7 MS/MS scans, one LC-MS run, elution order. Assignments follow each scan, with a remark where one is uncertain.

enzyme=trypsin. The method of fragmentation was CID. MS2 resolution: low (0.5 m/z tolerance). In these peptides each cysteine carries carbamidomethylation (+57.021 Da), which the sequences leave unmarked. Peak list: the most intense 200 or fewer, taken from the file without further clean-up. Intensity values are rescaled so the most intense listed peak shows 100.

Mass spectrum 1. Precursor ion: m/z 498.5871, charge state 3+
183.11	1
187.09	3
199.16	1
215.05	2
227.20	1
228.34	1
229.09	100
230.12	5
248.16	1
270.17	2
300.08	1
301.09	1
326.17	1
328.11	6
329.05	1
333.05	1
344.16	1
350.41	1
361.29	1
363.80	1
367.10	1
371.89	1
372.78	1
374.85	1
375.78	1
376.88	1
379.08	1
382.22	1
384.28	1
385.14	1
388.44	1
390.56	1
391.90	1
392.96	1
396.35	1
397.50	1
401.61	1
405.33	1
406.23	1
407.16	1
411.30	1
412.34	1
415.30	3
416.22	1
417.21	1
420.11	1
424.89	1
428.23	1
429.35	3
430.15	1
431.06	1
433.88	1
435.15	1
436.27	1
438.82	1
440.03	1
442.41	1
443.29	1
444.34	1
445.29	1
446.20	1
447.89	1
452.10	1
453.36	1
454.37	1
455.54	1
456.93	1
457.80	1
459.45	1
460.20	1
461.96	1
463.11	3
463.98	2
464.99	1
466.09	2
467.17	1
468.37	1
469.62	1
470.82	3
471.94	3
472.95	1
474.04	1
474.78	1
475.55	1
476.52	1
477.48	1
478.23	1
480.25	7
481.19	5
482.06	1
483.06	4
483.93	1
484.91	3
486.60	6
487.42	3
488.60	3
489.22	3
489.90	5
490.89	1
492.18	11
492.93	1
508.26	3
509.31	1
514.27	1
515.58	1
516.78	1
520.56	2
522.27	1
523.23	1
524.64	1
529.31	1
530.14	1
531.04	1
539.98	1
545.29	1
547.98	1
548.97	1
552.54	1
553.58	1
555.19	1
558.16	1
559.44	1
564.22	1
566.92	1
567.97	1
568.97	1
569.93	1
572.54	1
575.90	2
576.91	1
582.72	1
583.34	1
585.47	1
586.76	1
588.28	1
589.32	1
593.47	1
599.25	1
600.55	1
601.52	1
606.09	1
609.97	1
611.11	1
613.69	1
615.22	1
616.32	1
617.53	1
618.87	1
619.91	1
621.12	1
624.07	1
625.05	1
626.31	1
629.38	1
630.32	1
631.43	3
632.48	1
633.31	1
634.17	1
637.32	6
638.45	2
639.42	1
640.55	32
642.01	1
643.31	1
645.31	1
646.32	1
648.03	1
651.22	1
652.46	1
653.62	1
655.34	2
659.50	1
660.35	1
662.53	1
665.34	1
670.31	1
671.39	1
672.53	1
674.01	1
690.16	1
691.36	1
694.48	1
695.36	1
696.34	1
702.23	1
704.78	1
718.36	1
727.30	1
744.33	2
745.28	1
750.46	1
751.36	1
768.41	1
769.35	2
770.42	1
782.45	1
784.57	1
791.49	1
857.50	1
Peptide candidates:
1. DVERDEIEFITK (fairly high)
Measured neutral mass: 1492.739 Da
Identified fragments:
187.09: a2
215.05: b2
429.35: b7++
492.18: p-H2O+++
508.26: y4
509.31: y4 iso1
637.32: y5
638.45: y5 iso1
640.55: y10++
744.33: b6
745.28: b6 iso1

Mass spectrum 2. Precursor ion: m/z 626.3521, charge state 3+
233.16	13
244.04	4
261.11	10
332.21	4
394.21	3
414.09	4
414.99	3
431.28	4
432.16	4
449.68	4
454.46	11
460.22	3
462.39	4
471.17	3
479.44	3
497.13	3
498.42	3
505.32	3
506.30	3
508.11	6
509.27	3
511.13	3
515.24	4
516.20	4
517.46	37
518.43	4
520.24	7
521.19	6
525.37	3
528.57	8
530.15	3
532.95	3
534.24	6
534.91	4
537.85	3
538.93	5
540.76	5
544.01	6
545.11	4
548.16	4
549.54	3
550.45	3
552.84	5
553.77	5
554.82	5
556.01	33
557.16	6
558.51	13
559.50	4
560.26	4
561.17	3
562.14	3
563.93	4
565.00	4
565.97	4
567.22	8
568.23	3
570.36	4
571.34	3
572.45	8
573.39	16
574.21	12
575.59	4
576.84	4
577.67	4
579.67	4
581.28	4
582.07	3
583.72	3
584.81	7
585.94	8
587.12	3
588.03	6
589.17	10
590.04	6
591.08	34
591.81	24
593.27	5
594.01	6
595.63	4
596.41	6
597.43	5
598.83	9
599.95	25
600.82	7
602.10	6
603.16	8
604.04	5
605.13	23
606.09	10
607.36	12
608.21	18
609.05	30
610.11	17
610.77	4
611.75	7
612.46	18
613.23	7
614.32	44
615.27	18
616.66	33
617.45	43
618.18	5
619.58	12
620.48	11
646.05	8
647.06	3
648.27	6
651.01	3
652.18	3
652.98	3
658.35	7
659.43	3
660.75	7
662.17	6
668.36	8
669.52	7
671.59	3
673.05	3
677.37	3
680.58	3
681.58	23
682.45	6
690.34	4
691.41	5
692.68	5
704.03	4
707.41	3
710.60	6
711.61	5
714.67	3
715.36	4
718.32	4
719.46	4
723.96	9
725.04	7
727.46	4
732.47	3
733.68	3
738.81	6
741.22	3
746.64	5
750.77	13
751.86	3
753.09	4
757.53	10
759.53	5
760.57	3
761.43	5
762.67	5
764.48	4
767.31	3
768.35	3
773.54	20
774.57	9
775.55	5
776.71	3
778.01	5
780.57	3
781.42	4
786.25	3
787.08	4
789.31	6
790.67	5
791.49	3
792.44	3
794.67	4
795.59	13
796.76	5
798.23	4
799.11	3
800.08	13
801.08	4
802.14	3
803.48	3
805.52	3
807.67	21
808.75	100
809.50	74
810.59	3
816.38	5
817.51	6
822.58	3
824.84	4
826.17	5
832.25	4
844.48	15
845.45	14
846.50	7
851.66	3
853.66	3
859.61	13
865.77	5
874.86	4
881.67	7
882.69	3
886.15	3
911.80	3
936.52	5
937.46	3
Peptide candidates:
1. FLAVKPSTPYDTTVLPK (fairly high)
Measured neutral mass: 1876.034 Da
Identified fragments:
233.16: a2
261.11: b2
332.21: b3
431.28: b4
517.46: y9++
723.96: y13++
773.54: y7 or y14++
808.75: y15++ or b15-H2O++
844.48: b8

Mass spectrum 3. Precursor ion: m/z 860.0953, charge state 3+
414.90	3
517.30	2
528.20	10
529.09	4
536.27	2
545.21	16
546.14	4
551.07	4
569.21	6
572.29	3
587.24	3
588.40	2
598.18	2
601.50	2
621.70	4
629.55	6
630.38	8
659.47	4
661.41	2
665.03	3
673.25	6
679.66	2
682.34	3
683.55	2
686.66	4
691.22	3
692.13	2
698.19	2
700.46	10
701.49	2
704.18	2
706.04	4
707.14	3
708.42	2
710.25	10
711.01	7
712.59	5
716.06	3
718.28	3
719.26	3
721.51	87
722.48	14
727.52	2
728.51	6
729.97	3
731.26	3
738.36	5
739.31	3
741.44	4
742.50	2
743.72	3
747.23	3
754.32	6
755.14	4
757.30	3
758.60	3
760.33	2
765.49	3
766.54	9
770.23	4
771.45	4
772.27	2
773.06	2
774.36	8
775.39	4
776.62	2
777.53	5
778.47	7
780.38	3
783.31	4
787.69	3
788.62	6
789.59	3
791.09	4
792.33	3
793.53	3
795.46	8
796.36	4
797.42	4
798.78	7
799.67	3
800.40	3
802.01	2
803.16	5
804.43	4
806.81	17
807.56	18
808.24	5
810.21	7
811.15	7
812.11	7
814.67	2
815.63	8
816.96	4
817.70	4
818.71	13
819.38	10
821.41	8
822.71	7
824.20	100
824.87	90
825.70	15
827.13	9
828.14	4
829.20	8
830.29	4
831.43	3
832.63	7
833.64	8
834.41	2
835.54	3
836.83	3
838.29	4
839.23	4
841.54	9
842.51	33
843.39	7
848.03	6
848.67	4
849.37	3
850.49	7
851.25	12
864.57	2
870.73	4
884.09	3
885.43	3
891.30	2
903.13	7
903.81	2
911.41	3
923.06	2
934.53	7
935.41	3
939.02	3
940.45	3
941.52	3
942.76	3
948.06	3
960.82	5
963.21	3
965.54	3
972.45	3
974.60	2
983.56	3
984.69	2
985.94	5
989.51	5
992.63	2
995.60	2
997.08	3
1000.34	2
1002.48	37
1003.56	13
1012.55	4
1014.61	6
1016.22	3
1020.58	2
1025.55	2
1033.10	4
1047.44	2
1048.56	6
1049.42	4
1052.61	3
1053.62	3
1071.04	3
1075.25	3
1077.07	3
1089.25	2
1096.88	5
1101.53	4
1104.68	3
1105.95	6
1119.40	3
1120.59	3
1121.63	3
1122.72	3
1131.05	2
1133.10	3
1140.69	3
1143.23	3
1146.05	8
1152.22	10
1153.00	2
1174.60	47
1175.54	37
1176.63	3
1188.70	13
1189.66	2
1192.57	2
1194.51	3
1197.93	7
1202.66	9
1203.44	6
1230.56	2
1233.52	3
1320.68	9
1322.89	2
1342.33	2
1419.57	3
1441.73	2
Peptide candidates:
1. AIIALMAHPEADSPLNCDSGNLLR (medium)
Measured neutral mass: 2577.264 Da
Identified fragments:
659.47: y6
700.46: b14-H2O++
766.54: y14++
821.41: b8
934.53: y8
935.41: y8 iso1
1146.05: b22++
1188.70: y22-H2O++
1202.66: b23++
1320.68: b13

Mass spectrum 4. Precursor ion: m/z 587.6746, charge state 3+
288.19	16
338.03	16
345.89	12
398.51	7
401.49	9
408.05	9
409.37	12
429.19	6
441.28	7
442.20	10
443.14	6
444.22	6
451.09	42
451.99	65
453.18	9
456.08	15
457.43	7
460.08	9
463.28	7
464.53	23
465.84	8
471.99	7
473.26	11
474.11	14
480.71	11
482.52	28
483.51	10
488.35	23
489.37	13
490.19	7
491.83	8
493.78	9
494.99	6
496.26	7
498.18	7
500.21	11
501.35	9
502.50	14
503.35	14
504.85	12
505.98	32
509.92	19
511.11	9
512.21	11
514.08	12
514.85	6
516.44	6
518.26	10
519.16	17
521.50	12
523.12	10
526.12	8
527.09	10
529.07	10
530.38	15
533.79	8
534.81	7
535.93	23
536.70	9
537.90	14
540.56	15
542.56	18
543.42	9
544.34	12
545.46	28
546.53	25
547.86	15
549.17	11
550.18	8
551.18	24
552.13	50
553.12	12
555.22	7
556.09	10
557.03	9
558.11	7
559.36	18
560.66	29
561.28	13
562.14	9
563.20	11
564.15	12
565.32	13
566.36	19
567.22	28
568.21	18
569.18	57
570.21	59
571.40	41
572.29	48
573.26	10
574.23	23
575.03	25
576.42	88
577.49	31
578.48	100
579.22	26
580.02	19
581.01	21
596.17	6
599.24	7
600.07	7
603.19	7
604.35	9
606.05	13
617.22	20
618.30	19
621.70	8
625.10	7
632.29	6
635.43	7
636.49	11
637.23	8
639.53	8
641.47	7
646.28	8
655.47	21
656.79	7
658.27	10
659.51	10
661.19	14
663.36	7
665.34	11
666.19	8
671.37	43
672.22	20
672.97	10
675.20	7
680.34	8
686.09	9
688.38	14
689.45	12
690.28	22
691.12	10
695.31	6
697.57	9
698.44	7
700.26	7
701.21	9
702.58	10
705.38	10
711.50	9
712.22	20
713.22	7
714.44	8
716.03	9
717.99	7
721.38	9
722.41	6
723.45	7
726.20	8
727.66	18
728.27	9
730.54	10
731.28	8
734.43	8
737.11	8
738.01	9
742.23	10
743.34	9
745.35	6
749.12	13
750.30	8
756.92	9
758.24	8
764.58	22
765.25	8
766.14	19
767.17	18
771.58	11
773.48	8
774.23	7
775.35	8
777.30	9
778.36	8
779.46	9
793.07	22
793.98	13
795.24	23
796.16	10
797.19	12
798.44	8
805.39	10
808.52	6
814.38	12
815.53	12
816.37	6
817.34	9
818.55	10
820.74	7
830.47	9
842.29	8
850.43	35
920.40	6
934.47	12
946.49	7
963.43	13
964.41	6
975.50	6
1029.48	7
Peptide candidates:
1. MVTPPPPLLRLHPHR (fairly high)
Measured neutral mass: 1760.002 Da
Identified fragments:
409.37: y3
429.19: b4
451.99: b12+++
521.50: y8++
552.13: b10++
570.21: y9++
659.51: y5
766.14: y13++
946.49: b9

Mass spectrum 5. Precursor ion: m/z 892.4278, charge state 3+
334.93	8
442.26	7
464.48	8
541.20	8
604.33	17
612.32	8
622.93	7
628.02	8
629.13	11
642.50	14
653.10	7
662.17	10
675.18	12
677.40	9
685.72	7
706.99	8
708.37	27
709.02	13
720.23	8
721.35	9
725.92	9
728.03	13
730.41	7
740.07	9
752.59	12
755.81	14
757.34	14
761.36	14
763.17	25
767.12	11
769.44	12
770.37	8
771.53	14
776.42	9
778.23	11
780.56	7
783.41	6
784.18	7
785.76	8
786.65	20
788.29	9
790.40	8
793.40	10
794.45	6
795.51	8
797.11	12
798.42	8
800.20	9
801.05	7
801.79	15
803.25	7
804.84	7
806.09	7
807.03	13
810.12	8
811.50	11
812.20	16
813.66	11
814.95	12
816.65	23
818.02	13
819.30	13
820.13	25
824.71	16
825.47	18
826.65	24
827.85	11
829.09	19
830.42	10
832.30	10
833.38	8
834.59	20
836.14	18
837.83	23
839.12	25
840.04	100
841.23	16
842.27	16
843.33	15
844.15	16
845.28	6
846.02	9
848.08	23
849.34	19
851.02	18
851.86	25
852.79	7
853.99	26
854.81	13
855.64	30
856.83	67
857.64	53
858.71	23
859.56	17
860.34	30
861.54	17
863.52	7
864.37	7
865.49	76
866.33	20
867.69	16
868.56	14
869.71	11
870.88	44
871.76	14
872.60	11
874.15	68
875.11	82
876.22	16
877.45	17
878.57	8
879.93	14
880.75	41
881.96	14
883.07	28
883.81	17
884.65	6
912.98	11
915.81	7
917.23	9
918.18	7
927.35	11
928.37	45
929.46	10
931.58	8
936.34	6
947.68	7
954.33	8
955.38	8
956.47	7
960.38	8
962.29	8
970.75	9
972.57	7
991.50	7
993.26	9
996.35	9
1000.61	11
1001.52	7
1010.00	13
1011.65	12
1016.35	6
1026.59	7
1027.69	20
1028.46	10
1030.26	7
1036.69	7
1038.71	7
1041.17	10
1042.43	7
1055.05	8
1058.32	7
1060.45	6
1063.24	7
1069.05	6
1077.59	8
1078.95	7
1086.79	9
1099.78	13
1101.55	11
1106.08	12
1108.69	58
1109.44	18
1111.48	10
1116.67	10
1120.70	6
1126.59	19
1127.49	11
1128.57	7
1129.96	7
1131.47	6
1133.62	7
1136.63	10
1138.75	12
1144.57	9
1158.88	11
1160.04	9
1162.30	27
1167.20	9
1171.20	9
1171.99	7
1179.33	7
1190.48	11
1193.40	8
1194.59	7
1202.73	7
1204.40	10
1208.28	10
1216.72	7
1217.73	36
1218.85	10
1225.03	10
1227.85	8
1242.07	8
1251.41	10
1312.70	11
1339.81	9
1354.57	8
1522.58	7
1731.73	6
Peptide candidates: no peptide assigned
Measured neutral mass: 2674.262 Da

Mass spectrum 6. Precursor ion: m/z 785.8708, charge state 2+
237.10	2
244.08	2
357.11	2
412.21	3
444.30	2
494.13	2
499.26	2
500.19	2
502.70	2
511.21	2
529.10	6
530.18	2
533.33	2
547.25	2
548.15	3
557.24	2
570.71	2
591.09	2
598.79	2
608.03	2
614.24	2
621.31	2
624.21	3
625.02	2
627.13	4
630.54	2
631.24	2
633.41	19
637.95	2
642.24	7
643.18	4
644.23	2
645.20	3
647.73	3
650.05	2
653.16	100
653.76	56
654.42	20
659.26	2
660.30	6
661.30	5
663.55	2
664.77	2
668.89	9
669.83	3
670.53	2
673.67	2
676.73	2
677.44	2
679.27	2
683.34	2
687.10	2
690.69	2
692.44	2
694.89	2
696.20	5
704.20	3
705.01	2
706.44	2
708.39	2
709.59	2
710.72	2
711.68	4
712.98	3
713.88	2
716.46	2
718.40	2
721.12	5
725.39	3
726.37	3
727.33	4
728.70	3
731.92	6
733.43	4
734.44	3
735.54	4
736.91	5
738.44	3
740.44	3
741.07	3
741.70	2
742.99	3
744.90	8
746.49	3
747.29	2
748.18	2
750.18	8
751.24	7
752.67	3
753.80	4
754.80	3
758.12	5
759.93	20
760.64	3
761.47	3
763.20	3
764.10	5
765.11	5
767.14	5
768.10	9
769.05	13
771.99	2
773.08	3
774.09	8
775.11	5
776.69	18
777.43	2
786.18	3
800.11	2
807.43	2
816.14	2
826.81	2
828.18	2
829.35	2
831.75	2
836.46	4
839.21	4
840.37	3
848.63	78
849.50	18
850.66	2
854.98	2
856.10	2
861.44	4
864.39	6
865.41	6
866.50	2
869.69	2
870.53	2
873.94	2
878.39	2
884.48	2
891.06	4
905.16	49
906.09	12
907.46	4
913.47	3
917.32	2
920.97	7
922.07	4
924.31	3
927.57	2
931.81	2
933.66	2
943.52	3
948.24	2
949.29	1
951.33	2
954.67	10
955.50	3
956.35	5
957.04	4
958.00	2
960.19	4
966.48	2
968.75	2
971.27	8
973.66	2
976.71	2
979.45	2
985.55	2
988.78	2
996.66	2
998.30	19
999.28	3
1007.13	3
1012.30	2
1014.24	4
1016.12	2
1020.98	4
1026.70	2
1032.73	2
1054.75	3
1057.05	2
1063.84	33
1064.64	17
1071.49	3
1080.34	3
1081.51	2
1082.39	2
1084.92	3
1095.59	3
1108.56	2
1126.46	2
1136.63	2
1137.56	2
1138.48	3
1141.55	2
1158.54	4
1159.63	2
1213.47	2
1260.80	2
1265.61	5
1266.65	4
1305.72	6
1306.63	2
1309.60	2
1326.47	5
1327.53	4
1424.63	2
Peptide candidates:
1. EDKESNASTDHIPK (low)
Measured neutral mass: 1569.727 Da
Identified fragments:
244.08: y2
357.11: y3
776.69: p-H2O++
861.44: b8

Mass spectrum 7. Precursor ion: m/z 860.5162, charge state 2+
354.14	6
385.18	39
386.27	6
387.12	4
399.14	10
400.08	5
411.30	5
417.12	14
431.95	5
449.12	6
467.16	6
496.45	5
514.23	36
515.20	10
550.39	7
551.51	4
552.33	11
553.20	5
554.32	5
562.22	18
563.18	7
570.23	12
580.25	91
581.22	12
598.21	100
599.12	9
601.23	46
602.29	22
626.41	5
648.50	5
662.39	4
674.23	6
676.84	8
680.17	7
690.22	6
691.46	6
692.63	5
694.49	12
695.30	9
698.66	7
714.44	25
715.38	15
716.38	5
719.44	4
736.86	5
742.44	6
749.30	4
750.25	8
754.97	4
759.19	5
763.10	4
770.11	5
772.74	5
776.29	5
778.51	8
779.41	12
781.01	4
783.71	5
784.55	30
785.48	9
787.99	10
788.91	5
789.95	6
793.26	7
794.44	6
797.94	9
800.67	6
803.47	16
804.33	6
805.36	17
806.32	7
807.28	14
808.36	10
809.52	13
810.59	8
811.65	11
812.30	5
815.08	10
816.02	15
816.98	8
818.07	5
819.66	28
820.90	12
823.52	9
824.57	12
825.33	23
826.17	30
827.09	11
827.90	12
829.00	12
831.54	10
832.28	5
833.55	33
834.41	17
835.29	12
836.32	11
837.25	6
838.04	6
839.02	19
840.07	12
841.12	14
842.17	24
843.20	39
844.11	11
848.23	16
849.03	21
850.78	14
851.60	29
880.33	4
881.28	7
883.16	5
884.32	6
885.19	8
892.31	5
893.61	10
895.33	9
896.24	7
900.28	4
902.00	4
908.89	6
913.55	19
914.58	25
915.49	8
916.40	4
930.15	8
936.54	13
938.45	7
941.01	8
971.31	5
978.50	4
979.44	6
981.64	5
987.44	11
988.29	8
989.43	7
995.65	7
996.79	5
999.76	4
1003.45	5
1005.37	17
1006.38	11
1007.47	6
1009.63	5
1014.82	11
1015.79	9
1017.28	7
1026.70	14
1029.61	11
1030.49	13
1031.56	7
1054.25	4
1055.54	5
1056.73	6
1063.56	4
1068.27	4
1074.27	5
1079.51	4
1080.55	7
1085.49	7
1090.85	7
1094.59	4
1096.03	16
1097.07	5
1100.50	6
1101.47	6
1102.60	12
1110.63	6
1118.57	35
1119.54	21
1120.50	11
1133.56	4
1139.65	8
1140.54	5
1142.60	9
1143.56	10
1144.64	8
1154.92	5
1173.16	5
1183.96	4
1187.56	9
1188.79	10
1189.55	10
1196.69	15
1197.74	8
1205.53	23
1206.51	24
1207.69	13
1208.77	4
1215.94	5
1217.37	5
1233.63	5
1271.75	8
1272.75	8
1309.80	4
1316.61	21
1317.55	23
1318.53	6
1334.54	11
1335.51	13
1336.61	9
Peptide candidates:
1. LPAELGLLEPSLQVLK (very low)
Measured neutral mass: 1719.018 Da
Identified fragments:
411.30: b4
514.23: y9++
694.49: b7
784.55: y7
785.48: y7 iso1
851.60: p-H2O++
913.55: y8
936.54: b9
1026.70: y9
1102.60: b11-H2O
1139.65: y10
1140.54: y10 iso1
1196.69: y11
1197.74: y11 iso1
1233.63: b12
1309.80: y12